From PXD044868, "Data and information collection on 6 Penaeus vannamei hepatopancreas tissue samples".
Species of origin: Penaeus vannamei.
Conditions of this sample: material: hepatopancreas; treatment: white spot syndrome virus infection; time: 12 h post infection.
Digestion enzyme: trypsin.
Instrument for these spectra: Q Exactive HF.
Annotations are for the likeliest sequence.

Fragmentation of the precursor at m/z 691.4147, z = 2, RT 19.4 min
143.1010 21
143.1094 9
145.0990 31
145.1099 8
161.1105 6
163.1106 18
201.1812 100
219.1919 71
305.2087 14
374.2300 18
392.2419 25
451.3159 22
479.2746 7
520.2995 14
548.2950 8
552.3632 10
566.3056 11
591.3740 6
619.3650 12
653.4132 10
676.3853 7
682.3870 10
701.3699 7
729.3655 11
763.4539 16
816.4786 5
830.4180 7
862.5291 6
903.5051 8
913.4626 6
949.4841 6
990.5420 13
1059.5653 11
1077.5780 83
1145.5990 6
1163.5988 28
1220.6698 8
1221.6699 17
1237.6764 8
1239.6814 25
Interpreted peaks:
305.2087 → whole tag
392.2419 → b1
451.3159 → y1
520.2995 → b2
591.3740 → a3
619.3650 → b3
676.3853 → b4
763.4539 → y5
862.5291 → y6
Top candidate: (itraq8)-SQVGPASK(itraq8)
Estimated confidence: 99%
Close rivals: none found
Chemical formula: C46[13C]14H104N16[15N]2O18
Bond coverage: 5 of 7
Protein's organism: Penaeus vannamei
Order not shown by the fragments: P5-S7